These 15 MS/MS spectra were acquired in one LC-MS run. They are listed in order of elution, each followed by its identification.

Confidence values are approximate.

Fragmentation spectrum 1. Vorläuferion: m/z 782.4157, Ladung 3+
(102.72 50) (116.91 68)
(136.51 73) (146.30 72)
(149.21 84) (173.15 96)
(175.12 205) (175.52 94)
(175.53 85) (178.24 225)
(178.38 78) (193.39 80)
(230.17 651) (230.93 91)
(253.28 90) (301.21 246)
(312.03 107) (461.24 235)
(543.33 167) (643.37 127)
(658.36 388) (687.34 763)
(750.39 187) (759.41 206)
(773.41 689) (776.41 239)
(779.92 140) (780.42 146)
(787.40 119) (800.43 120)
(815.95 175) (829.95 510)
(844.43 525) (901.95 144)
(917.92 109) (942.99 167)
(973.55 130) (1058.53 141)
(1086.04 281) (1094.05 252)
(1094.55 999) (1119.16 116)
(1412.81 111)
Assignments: 175.12 = y1 +R, 461.24 = y4 +ATN, 687.34 = y6 +PE, 800.43 = y7 +I, 643.37 = y9²⁺ +QK(+229.16), 779.92 = y12²⁺ +GSE, 901.95 = y14²⁺ +DE, 301.21 = b1 +(+229.16)-A, 543.33 = b3 +IE, 658.36 = b4 +D, 787.40 = b5 +E, 773.41 = b10²⁺, 829.95 = b11²⁺ +I, 942.99 = b13²⁺ +PE, 759.41 = a5, 776.41 = p-H2O³⁺, 230.17 = whole tag, 780.42 = y12²⁺ iso1
Rank 1: (+229.16)-AIEDEGSEQK(+229.16)IPEATNR - high

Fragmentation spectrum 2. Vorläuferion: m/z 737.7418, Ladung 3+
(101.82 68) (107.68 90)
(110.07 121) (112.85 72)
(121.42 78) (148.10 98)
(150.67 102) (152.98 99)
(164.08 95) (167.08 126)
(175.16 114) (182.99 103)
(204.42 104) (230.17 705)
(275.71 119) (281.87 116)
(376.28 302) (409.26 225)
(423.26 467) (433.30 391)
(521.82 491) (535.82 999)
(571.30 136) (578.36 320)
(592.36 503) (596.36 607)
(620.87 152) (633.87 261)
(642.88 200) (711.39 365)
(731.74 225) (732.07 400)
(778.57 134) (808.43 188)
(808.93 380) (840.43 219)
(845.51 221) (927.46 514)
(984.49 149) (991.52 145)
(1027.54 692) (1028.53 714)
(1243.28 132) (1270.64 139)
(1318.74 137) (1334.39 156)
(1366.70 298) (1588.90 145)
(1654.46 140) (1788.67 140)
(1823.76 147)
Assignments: 376.28 = y1 +K(+229.16), 433.30 = y2 +G, 596.36 = y3 +Y, 711.39 = y4 +D, 840.43 = y5 +E, 927.46 = y6 +S, 571.30 = y8²⁺ +LT, 1366.70 = y10 +PQ, 845.51 = b3 +(+229.16)-EK(+229.16)E, 423.26 = b3²⁺, 535.82 = b5²⁺ +PQ, 592.36 = b6²⁺ +L, 642.88 = b7²⁺ +T, 808.43 = b10²⁺ +SED, 633.87 = b7-H2O²⁺, 731.74 = p-H2O³⁺, 732.07 = p-NH3³⁺, 230.17 = whole tag
Rank 1: (+229.16)-EK(+229.16)EPQLTSEDYGK(+229.16) - high

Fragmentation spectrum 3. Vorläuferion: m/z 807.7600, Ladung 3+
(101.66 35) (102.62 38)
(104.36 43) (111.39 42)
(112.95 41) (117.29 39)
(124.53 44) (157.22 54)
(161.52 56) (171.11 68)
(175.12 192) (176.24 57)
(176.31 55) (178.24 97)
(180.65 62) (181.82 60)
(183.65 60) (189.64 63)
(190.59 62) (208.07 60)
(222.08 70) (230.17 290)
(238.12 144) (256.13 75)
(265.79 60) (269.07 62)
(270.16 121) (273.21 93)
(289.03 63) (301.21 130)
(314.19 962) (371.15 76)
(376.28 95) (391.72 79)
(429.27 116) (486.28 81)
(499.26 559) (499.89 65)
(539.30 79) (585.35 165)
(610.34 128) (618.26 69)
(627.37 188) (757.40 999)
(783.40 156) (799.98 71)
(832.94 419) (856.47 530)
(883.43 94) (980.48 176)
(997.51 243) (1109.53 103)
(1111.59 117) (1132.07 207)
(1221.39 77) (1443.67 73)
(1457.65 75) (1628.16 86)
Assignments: 175.12 = y1 +R, 627.37 = y5, 314.19 = y5²⁺, 997.51 = y9, 499.26 = y9²⁺, 783.40 = y15²⁺, 832.94 = y16²⁺ +V, 301.21 = b1 +(+229.16)-A, 429.27 = b2 +Q, 486.28 = b3 +G, 585.35 = b4 +V, 757.40 = b6 +GD, 856.47 = b7 +V, 1111.59 = b10 +PTG, 539.30 = y4-NH3, 270.16 = y4-NH3²⁺, 610.34 = y5-NH3, 980.48 = y9-NH3, 1109.53 = y10-NH3, 273.21 = a1, 171.11 = internal GL, 238.12 = internal PTG-H2O, 256.13 = internal PTG, 371.15 = internal PGTD, 230.17 = whole tag
Rank 1: (+229.16)-AQGVGDVPTGLAEPGTDAPQRR - fairly high

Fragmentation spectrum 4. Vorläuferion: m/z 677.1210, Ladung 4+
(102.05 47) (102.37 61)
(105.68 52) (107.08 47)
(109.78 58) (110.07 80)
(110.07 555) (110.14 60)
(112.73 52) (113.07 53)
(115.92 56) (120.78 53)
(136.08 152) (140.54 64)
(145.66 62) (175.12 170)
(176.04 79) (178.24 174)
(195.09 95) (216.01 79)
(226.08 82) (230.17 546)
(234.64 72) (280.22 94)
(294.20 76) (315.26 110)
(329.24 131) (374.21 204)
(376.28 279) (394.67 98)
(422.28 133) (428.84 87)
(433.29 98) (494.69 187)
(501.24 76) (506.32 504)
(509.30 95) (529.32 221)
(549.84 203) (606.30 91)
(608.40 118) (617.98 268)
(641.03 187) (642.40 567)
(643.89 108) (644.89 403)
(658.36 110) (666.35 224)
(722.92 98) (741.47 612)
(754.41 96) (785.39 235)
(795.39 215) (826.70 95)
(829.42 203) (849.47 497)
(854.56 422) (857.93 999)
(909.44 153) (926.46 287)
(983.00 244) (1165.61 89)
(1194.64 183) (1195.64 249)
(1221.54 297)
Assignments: 175.12 = y1 +R, 374.21 = y3 +QA, 785.39 = y7, 829.42 = y12²⁺, 857.93 = y13²⁺ +G, 926.46 = y14²⁺ +H, 617.98 = y14³⁺, 983.00 = y15²⁺ +L, 329.24 = b1 +(+229.16)-V, 529.32 = b3 +AE, 642.40 = b4 +L, 741.47 = b5 +V, 854.56 = b6 +L, 641.03 = b13³⁺, 195.09 = internal HG, 102.05 = imm(E), 110.07 = imm(H), 230.17 = whole tag
Rank 1: (+229.16)-VAELVLHGQEEEK(+229.16)PAQDQAR - high

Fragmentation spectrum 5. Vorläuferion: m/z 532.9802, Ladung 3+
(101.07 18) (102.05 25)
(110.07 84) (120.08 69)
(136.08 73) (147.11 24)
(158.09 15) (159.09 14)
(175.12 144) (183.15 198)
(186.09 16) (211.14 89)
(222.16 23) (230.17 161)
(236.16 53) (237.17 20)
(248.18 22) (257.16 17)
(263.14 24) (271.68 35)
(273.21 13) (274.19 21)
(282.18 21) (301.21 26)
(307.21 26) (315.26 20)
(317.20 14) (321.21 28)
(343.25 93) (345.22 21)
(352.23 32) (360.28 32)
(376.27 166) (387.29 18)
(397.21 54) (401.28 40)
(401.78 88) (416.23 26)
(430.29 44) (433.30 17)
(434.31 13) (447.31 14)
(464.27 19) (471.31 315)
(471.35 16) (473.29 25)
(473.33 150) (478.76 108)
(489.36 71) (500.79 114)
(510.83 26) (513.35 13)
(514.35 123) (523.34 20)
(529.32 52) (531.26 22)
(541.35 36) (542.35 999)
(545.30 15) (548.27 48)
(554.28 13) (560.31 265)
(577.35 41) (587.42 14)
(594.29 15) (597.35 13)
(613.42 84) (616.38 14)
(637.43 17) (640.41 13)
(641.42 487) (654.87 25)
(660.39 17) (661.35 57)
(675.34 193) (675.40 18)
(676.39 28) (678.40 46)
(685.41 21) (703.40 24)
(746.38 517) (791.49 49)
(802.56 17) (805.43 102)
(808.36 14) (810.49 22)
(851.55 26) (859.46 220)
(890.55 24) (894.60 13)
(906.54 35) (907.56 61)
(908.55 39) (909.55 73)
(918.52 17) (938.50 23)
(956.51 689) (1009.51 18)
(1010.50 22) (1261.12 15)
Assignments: 175.12 = y1 +R, 274.19 = y2 +V, 345.22 = y3 +A, 560.31 = y5 +SQ, 675.34 = y6 +D, 746.38 = y7 +A, 859.46 = y8 +L, 956.51 = y9 +P, 478.76 = y9²⁺, 343.25 = b1 +(+229.16)-I, 471.31 = b2 +Q, 542.35 = b3 +A, 641.42 = b4 +V, 851.55 = b6 +PL, 158.09 = y1-NH3, 257.16 = y2-NH3, 938.50 = y9-H2O, 315.26 = a1, 514.35 = a3, 613.42 = a4, 183.15 = internal PL-CO, 211.14 = internal PL, 282.18 = internal PLA, 397.21 = internal PLAD, 101.07 = imm(Q), 230.17 = whole tag
Rank 1: (+229.16)-IQAVPLADSQAVR - high

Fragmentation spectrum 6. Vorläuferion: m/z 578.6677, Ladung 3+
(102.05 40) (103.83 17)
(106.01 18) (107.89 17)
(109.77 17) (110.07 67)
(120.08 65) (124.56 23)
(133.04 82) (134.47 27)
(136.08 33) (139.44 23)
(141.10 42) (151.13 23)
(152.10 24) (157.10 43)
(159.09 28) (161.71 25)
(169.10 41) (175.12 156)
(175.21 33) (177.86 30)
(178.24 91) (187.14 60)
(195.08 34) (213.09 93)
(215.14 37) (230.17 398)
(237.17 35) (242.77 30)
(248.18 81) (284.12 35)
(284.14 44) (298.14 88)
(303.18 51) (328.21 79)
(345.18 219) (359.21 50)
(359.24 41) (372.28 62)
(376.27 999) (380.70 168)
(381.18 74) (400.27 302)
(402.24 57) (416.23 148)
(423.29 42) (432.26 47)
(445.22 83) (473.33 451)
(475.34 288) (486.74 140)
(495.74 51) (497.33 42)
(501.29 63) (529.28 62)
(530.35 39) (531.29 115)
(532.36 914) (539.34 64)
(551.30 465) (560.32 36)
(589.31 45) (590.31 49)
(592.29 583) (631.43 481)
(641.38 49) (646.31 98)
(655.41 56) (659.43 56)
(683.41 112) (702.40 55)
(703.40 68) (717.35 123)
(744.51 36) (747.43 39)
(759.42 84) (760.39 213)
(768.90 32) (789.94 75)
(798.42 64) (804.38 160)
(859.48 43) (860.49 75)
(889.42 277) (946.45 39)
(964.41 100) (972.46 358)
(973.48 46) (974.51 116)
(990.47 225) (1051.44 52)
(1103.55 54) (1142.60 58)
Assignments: 376.27 = y1 +K(+229.16), 475.34 = y2 +V, 532.36 = y3 +G, 631.43 = y4 +V, 744.51 = y5 +L, 423.29 = y6²⁺ +T, 702.40 = y11²⁺, 432.26 = b2 +(+229.16)-TT, 592.29 = b3 +C(+57.02), 760.39 = b5 +PA, 889.42 = b6 +E, 990.47 = b7 +T, 1103.55 = b8 +L, 972.46 = b7-H2O, 141.10 = internal PA-CO, 157.10 = internal VG, 169.10 = internal PA, 187.14 = internal TL-CO, 215.14 = internal TL, 298.14 = internal PAE, 102.05 = imm(E), 133.04 = imm(C(cam)), 230.17 = whole tag
Rank 1: (+229.16)-TTC(+57.02)PAETLVGVK(+229.16) - high

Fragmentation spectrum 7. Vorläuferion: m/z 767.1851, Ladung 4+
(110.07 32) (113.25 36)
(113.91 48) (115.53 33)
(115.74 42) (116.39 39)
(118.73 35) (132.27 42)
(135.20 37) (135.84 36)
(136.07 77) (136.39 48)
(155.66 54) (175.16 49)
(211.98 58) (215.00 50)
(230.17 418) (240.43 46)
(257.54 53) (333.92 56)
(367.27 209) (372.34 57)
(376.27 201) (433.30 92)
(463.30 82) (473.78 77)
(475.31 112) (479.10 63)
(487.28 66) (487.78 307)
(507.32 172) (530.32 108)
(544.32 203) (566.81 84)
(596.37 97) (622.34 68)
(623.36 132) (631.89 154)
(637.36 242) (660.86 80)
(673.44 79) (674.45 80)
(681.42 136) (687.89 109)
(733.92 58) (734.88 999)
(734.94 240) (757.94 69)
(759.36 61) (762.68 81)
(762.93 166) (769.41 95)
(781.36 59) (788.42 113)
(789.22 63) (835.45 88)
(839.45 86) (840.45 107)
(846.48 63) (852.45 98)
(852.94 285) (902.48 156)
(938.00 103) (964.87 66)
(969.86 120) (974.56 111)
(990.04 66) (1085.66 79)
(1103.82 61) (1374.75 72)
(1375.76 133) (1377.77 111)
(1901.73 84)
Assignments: 376.27 = y1 +K(+229.16), 367.27 = y2²⁺ +K(+229.16), 475.31 = y4²⁺ +TD, 596.37 = y6²⁺ +LE, 631.89 = y7²⁺ +A, 681.42 = y8²⁺ +V, 846.48 = y11²⁺ +SNE, 990.04 = y13²⁺ +WT, 974.56 = b4, 487.78 = b4²⁺, 544.32 = b5²⁺ +L, 637.36 = b6²⁺ +W, 687.89 = b7²⁺ +T, 788.42 = b9²⁺ +SN, 852.94 = b10²⁺ +E, 902.48 = b11²⁺ +V, 938.00 = b12²⁺ +A, 762.68 = p-H2O⁴⁺, 762.93 = p-NH3⁴⁺, 230.17 = whole tag
Rank 1: (+229.16)-EK(+229.16)EELWTSNEVALETDK(+229.16)K(+229.16) - high

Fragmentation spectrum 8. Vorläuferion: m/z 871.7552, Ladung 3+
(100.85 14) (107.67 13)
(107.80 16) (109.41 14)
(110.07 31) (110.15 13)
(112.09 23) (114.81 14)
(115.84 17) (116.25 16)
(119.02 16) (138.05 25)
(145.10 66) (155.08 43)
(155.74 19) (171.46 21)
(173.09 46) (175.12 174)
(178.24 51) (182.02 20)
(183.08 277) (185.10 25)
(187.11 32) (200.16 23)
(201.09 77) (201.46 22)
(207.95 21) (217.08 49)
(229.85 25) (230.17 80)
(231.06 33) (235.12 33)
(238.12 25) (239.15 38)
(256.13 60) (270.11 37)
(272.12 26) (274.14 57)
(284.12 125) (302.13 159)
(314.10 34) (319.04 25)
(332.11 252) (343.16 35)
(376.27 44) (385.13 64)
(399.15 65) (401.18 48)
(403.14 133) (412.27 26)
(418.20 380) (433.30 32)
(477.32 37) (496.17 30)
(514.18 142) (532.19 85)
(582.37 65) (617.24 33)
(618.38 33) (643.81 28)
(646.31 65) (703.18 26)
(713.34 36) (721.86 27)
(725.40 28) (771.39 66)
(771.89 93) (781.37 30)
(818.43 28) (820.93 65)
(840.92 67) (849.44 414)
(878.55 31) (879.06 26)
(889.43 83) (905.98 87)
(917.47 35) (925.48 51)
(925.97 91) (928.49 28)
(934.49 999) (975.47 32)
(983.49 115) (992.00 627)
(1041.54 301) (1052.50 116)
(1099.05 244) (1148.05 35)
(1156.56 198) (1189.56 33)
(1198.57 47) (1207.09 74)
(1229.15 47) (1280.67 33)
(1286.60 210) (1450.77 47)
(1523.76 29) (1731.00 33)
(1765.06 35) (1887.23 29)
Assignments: 175.12 = y1 +R, 418.20 = y3 +NE, 646.31 = y5 +LD, 889.43 = y8 +GSV, 1052.50 = y9 +Y, 1189.56 = y10 +H, 1286.60 = y11 +P, 643.81 = y11²⁺, 721.86 = y12²⁺ +R, 771.39 = y13²⁺ +V, 820.93 = y14²⁺ +V, 849.44 = y15²⁺ +G, 905.98 = y16²⁺ +L, 934.49 = y17²⁺ +G, 992.00 = y18²⁺ +D, 1041.54 = y19²⁺ +V, 1099.05 = y20²⁺ +D, 1156.56 = y21²⁺ +D, 1207.09 = y22²⁺ +T, 201.09 = b2 +(+42.01)-SA, 302.13 = b3 +T, 532.19 = b5 +DD, 401.18 = y3-NH3, 713.34 = y12-NH3²⁺, 1523.76 = y13-H2O, 840.92 = y15-NH3²⁺, 925.48 = y17-H2O²⁺, 925.97 = y17-NH3²⁺, 983.49 = y18-NH3²⁺, 1148.05 = y21-NH3²⁺, 1198.57 = y22-NH3²⁺, 183.08 = b2-H2O, 284.12 = b3-H2O, 399.15 = b4-H2O, 514.18 = b5-H2O, 975.47 = b19-H2O²⁺, 173.09 = a2, 274.14 = a3, 187.11 = internal SV, 217.08 = internal TD, 231.06 = internal DD, 235.12 = internal PH, 272.12 = internal VDG, 314.10 = internal TDD-H2O, 332.11 = internal TDD, 343.16 = internal LDN, 403.14 = internal ATDD, 412.27 = internal GVVR, 110.07 = imm(H), 112.09 = imm(R-NH3), 771.89 = y13²⁺ iso1
Rank 1: (+42.01)-SATDDVDGLGVVRPHYGSVLDNER - high

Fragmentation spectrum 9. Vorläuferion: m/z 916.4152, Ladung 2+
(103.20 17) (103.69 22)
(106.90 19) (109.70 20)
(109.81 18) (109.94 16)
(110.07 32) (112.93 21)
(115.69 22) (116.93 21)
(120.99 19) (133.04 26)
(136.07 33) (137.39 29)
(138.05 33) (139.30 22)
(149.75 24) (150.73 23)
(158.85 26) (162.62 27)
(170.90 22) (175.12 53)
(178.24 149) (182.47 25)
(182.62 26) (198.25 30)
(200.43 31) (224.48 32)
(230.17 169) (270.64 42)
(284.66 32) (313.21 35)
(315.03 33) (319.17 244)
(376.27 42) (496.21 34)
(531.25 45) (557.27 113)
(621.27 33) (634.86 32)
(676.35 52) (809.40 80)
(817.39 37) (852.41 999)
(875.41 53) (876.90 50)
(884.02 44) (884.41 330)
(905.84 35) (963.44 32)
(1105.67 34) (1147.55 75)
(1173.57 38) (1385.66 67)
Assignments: 175.12 = y1 +R, 319.17 = y3 +GS, 531.25 = y5 +PD, 621.27 = b3 +(+229.16)-M(+15.99)ED, 1147.55 = y10-CH4SO, 557.27 = b3-CH4SO, 884.41 = p-CH4SO²⁺, 133.04 = imm(C(cam)), 230.17 = whole tag
Rank 1: (+229.16)-M(+15.99)EDFM(+15.99)LLC(+57.02)PDGSR - fairly high

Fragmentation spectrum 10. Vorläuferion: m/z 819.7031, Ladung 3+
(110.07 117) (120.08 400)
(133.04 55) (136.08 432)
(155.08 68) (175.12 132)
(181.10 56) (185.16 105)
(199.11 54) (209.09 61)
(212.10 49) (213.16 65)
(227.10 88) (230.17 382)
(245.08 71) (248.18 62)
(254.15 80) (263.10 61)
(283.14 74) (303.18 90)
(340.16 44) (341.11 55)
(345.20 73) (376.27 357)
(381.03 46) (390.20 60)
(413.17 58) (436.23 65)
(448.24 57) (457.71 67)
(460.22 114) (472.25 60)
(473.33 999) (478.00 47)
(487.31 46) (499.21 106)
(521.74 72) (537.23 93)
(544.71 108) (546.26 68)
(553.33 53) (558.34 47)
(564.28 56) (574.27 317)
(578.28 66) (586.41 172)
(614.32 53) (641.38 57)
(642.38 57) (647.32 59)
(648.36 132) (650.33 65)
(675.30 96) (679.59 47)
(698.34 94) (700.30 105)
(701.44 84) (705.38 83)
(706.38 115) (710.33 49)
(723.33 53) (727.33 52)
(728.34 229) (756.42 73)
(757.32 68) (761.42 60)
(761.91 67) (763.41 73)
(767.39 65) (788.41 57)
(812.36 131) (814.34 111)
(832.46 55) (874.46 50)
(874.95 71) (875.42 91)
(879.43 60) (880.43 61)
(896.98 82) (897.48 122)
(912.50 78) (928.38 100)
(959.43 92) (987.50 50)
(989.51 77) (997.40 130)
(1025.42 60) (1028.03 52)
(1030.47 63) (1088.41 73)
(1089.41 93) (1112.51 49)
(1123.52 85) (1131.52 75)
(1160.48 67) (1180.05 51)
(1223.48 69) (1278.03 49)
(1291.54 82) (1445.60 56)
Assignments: 376.27 = y1 +K(+229.16), 473.33 = y2 +P, 586.41 = y3 +L, 701.44 = y4 +D, 390.20 = b1 +(+229.16)-C(+57.02), 537.23 = b2 +M(+15.99), 700.30 = b3 +Y, 757.32 = b4 +G, 814.34 = b5 +G, 928.38 = b6 +N, 1088.41 = b7 +C(+57.02), 120.08 = imm(F), 133.04 = imm(C(cam)), 136.08 = imm(Y), 230.17 = whole tag, 1089.41 = b7 iso1
Rank 1: (+229.16)-C(+57.02)M(+15.99)YGGNC(+57.02)YFDENDLPK(+229.16) - high

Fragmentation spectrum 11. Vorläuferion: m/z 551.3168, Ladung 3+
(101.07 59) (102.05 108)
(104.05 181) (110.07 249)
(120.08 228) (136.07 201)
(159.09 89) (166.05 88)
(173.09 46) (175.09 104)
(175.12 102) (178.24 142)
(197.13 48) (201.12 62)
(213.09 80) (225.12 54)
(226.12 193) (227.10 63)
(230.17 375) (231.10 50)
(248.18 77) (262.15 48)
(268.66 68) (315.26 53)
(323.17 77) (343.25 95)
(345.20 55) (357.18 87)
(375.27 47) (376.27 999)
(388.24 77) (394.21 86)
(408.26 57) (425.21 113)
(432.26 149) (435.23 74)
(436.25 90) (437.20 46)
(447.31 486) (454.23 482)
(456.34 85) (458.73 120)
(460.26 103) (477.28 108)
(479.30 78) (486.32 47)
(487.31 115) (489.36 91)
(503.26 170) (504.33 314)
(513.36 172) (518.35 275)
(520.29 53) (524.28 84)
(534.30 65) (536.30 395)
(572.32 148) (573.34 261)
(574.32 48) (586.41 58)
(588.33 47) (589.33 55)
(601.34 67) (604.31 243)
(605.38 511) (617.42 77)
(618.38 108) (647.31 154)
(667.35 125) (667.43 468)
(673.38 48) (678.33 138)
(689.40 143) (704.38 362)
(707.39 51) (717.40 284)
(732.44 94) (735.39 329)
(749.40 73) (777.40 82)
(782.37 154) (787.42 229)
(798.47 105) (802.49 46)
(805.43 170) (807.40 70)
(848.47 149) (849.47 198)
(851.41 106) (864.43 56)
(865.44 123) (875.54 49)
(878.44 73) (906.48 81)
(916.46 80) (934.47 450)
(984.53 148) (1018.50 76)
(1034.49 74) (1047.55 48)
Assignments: 376.27 = y1 +K(+229.16), 447.31 = y2 +A, 518.35 = y3 +A, 605.38 = y4 +S, 460.26 = b2 +(+229.16)-ET, 573.34 = b3 +L, 704.38 = b4 +M, 805.43 = b5 +T, 934.47 = b6 +E, 1047.55 = b7 +L, 588.33 = y9-NH3²⁺, 787.42 = b5-H2O, 916.46 = b6-H2O, 432.26 = a2, 906.48 = a6, 102.05 = imm(E), 104.05 = imm(M), 230.17 = whole tag
Rank 1: (+229.16)-ETLMTELSAAK(+229.16) - high

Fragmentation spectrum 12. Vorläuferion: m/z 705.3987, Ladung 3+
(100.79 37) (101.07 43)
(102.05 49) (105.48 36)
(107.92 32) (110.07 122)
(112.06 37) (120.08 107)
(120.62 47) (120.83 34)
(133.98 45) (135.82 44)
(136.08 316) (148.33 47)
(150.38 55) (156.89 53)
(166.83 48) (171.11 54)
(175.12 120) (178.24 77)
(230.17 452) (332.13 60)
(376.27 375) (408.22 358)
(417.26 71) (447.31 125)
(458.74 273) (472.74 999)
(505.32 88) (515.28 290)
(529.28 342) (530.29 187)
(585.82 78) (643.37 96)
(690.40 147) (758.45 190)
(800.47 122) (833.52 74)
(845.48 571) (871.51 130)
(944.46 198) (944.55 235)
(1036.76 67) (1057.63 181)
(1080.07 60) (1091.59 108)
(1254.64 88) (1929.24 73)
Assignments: 175.12 = y1 +R, 758.45 = y8, 845.48 = y9 +S, 944.55 = y10 +V, 1057.63 = y11 +L, 530.29 = b2 +(+229.16)-YH, 643.37 = b3 +I, 408.22 = b5²⁺ +GD, 944.46 = b6 +E, 472.74 = b6²⁺, 529.28 = b7²⁺ +I, 585.82 = b8²⁺ +L, 171.11 = internal IG, 102.05 = imm(E), 110.07 = imm(H), 136.08 = imm(Y), 230.17 = whole tag
Rank 1: (+229.16)-YHIGDEILVSGGIGSLVR - high

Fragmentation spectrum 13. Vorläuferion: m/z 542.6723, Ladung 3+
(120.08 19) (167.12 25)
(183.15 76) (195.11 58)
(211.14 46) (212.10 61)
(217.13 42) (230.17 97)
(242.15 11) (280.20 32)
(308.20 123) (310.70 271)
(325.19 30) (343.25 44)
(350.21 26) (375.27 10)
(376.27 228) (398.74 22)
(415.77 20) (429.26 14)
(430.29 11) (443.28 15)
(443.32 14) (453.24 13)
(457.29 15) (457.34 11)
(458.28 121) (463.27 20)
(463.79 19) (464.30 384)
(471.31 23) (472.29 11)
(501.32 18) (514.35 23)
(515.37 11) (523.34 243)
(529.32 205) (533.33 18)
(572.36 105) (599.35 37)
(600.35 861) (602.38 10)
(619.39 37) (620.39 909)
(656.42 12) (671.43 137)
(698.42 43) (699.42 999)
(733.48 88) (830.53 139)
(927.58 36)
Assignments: 376.27 = y1 +K(+229.16), 523.34 = y2 +F, 620.39 = y3 +P, 310.70 = y3²⁺, 733.48 = y4 +L, 830.53 = y5 +P, 415.77 = y5²⁺, 927.58 = y6 +P, 464.30 = y6²⁺, 343.25 = b1 +(+229.16)-L, 458.28 = b2 +D, 529.32 = b3 +A, 600.35 = b4 +A, 699.42 = b5 +V, 602.38 = y3-H2O, 430.29 = a2, 501.32 = a3, 572.36 = a4, 671.43 = a5, 167.12 = internal PP-CO, 183.15 = internal PL-CO, 195.11 = internal PP, 211.14 = internal PL, 242.15 = internal AAV, 308.20 = internal PPL, 120.08 = imm(F), 230.17 = whole tag
Rank 1: (+229.16)-LDAAVPPLPFK(+229.16) - high

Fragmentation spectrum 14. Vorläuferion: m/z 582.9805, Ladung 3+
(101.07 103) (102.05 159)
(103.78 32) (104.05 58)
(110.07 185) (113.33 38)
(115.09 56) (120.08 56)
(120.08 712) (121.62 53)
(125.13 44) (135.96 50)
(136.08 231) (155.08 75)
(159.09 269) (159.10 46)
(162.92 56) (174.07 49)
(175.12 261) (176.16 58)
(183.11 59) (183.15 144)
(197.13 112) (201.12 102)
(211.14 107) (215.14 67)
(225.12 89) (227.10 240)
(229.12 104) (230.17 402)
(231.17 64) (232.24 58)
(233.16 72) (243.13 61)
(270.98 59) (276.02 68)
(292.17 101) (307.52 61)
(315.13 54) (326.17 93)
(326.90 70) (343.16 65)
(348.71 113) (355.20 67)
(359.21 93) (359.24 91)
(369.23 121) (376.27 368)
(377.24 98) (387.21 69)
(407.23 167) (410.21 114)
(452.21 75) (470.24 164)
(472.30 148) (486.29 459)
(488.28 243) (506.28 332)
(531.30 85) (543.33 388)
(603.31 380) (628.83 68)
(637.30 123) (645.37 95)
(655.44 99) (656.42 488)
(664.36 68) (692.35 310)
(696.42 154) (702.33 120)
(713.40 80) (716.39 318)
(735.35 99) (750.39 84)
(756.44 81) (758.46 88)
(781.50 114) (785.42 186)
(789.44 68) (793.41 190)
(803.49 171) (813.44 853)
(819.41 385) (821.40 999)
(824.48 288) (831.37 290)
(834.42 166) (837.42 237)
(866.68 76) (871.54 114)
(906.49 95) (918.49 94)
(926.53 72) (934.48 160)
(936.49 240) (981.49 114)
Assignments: 175.12 = y1 +R, 359.24 = y3 +AL, 488.28 = y4 +E, 603.31 = y5 +D, 716.39 = y6 +L, 813.44 = y7 +P, 407.23 = y7²⁺, 926.53 = y8 +L, 377.24 = b1 +(+229.16)-F, 506.28 = b2 +E, 692.35 = b3 +W, 821.40 = b4 +E, 934.48 = b5 +L, 664.36 = a3, 793.41 = a4, 906.49 = a5, 326.17 = internal PLD, 102.05 = imm(E), 120.08 = imm(F), 159.09 = imm(W), 230.17 = whole tag
Rank 1: (+229.16)-FEWELPLDEALR - high

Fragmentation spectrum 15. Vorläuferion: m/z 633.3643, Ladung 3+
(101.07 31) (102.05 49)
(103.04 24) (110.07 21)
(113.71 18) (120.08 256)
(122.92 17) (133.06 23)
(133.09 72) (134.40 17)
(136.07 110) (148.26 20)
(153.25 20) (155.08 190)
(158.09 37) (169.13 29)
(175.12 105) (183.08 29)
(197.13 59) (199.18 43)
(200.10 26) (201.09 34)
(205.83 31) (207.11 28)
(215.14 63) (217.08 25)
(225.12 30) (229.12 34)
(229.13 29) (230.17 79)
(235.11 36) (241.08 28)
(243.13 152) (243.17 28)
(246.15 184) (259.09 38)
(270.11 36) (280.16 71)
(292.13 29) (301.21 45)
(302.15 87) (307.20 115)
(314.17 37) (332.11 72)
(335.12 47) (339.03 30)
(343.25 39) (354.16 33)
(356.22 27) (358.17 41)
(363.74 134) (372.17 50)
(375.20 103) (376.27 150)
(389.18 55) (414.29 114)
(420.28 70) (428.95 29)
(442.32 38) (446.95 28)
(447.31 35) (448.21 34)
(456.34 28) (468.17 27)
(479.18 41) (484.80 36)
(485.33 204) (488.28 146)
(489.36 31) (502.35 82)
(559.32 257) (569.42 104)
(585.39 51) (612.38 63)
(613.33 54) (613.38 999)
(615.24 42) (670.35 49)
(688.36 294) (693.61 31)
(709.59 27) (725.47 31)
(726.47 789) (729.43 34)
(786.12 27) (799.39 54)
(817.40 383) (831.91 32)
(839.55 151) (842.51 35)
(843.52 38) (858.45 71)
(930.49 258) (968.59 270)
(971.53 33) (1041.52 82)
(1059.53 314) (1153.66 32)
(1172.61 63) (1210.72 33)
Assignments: 175.12 = y1 +R, 246.15 = y2 +A, 375.20 = y3 +E, 488.28 = y4 +L, 559.32 = y5 +A, 280.16 = y5²⁺, 688.36 = y6 +E, 817.40 = y7 +E, 930.49 = y8 +L, 1059.53 = y9 +E, 1172.61 = y10 +L, 301.21 = b1 +(+229.16)-A, 414.29 = b2 +L, 485.33 = b3 +A, 613.38 = b4 +Q, 726.47 = b5 +L, 839.55 = b6 +L, 968.59 = b7 +E, 1210.72 = b9 +LE, 158.09 = y1-NH3, 229.13 = y2-NH3, 358.17 = y3-NH3, 670.35 = y6-H2O, 799.39 = y7-H2O, 1041.52 = y9-H2O, 585.39 = a4, 183.08 = internal EA-H2O, 200.10 = internal AQ, 201.09 = internal EA, 215.14 = internal LE-CO, 225.12 = internal LE-H2O, 241.08 = internal EE-H2O, 243.13 = internal LE, 259.09 = internal EE, 314.17 = internal EAL, 354.16 = internal ELE-H2O, 356.22 = internal LLE, 372.17 = internal ELE, 101.07 = imm(Q), 102.05 = imm(E), 230.17 = whole tag
Rank 1: (+229.16)-ALAQLLELEEALEAR - high

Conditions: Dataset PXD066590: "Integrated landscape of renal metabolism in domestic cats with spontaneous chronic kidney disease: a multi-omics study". The sample material stems from Felis catus. The sample: material: kidney cortex. Protein cleavage by trypsin. Instrument: Orbitrap Fusion Lumos.